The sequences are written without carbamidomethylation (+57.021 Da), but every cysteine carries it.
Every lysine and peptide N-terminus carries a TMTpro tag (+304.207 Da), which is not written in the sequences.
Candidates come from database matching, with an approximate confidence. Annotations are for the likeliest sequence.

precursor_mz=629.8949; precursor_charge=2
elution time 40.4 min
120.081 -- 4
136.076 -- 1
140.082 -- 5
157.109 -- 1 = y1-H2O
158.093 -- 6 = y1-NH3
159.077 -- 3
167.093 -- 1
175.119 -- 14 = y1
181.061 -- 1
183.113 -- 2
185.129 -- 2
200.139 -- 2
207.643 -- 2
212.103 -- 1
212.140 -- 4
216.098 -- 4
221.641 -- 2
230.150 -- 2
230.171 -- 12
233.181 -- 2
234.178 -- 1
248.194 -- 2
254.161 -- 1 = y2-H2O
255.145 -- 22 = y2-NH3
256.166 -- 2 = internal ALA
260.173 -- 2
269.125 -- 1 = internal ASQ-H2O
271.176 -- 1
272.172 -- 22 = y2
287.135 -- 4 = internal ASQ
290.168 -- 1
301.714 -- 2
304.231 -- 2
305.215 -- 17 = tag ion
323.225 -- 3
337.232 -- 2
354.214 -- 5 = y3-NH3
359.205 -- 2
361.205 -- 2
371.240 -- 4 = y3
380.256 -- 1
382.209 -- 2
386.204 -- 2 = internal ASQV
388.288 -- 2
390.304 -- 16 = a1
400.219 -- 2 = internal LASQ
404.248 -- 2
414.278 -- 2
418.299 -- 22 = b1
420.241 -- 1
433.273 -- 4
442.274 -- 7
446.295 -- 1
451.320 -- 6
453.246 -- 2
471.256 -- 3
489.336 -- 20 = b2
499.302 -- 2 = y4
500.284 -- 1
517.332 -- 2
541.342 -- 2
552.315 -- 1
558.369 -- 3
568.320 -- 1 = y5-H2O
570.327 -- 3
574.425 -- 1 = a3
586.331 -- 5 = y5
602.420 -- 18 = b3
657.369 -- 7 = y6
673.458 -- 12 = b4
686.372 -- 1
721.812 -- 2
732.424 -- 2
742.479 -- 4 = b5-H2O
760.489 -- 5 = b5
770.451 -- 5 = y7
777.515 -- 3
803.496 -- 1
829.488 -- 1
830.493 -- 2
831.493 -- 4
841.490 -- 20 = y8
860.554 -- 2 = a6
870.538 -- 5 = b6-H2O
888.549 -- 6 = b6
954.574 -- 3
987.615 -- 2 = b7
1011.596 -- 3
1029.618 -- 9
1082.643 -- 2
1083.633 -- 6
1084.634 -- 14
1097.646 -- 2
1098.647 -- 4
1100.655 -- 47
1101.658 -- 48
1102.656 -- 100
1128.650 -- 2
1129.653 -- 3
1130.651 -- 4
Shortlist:
1) IALASQVPR 99%
Modifications: only the fixed ones; Theoretical neutral mass: 1257.7730 Da; Intensity explained: 40%; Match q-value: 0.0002; Source protein: Endophilin-A3 (Sh3gl3, O35180); Location: 244-252; Precursor neutral mass: 1257.775 Da

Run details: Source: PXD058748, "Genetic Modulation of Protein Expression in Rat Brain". Species of origin: Rattus norvegicus. Conditions of this sample: material: whole brain. For digestion, trypsin was used. Peptides were fragmented with HCD and the spectra were recorded on Orbitrap Fusion.